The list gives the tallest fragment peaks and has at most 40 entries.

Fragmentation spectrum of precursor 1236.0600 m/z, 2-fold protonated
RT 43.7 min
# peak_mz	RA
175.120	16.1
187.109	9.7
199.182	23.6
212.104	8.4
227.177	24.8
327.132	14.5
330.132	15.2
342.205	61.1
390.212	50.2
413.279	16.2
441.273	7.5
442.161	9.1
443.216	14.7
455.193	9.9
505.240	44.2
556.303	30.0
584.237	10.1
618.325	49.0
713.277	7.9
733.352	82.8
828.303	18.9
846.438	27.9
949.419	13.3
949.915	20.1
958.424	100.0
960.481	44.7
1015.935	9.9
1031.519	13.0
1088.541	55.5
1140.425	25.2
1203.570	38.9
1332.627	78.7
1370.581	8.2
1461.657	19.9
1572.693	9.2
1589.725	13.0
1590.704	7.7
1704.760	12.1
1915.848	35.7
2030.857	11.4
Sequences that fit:
  LLDVDPNDQEEDGANIDLDSQR 99%
Calculated mass: 2470.1096 Da
Intensity explained: 85%
Bond coverage: 16 of 21
Protein match: 26S proteasome regulatory subunit 6A (PSMC3, P17980)
Location: 96-117
Protein's organism: Homo sapiens
Observed mass: 2470.105 Da
Residues the ladder does not order: P6-D8, S20-Q21
Ions assigned: y1 = 175.120; a2 = 199.182; internal-PN = 212.104; b2 = 227.177; internal-DPN = 327.132; internal-DVD = 330.132; b3 = 342.205; y3 = 390.212; a4 = 413.279; b4 = 441.273; internal-DPND = 442.161; internal-LDVD = 443.216; internal-PNDQ = 455.193; y4 = 505.240; b5 = 556.303; internal-PNDQE = 584.237; y5 = 618.325; internal-PNDQEE = 713.277; y6 = 733.352; y7 = 846.438; y17-H2O^2+ = 949.419; y17-NH3^2+ = 949.915; y17^2+ = 958.424; y8 = 960.481; y18^2+ = 1015.935; y9 = 1031.519; y10 = 1088.541; y11 = 1203.570; y13 = 1461.657; y14-NH3 = 1572.693; y14 = 1589.725; y17 = 1915.848; y18 = 2030.857

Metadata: Sample species: Homo sapiens. Which fragmentation method? HCD.